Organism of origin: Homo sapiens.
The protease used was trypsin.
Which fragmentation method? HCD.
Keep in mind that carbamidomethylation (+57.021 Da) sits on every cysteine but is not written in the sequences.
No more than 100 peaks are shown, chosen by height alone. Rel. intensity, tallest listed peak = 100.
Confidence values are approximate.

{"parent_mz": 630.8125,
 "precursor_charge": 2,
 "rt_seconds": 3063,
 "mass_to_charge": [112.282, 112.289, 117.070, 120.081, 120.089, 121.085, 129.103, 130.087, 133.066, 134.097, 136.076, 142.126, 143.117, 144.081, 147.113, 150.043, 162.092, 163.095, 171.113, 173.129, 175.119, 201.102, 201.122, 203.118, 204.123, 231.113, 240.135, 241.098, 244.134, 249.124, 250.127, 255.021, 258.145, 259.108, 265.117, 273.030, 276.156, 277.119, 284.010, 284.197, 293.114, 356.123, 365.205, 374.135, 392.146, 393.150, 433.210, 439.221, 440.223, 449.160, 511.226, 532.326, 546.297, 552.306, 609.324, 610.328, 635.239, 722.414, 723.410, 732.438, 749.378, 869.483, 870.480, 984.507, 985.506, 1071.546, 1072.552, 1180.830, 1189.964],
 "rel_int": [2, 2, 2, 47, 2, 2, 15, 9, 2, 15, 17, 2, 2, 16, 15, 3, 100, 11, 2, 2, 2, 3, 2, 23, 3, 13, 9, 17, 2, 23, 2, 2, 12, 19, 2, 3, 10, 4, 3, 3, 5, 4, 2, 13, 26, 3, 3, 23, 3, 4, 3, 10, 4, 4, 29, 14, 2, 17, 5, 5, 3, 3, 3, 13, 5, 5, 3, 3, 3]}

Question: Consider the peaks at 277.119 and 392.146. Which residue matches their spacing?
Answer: gap=115.027; residue=aspartate (D); residue mass=115.027

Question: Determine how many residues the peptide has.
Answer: Residue count: 10.

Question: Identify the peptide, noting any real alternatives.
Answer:
- (ac)-FSDFLGLYEK 99%

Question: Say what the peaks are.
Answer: 120.081: Imm-F, 121.085: Imm-F+i, 129.103: y1-18, 130.087: y1-17, 136.076: Imm-Y, 143.117: int(LG-28), 147.113: y1, 162.092: a1, 163.095: a1+i, 171.113: int(LG), 249.124: a2, 250.127: a2+i, 258.145: y2-18, 259.108: b2-18, 265.117: int(YE-28), 276.156: y2, 277.119: b2, 284.197: int(LGL), 293.114: int(YE), 374.135: b3-18, 392.146: b3, 393.150: b3+i, 433.210: int(DFLG), 439.221: y3, 440.223: y3+i, 552.306: y4, 609.324: y5, 610.328: y5+i, 722.414: y6, 869.483: y7, 870.480: y7+i, 984.507: y8, 985.506: y8+i, 1071.546: y9, 1072.552: y9+i

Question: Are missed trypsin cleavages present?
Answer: No.